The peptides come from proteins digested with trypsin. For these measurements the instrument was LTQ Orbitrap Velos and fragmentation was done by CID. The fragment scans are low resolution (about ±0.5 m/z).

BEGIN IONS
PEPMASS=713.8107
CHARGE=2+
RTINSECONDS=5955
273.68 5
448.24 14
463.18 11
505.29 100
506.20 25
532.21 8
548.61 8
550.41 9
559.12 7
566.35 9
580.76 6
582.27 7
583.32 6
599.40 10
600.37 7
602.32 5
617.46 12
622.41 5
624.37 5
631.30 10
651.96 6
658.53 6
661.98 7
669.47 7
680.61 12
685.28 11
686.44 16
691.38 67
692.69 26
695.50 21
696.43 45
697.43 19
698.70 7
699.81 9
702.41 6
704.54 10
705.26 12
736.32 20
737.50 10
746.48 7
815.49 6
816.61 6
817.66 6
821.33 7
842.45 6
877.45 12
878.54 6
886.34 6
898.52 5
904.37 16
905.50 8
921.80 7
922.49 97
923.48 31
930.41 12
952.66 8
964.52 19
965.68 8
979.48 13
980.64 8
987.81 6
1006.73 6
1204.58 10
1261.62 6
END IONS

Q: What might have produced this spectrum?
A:
- EGFESWWGPQGF	firm, 99%

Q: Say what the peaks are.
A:
y4: 448.24
b4: 463.18
y5: 505.29
y5 isotope: 506.20
b5-H2O: 532.21
b5: 550.41
y6: 691.38
b6: 736.32
b6 isotope: 737.50
y7: 877.45
y7 isotope: 878.54
b7-H2O: 904.37
b7-H2O isotope: 905.50
b7: 922.49
b7 isotope: 923.48
y8: 964.52
y8 isotope: 965.68
b8: 979.48
b8 isotope: 980.64
b10: 1204.58
b11: 1261.62

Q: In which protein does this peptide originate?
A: Aha1 domain protein (MXAN_2836, Q1D8H6), residues 29 to 40.

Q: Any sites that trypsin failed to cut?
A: None present.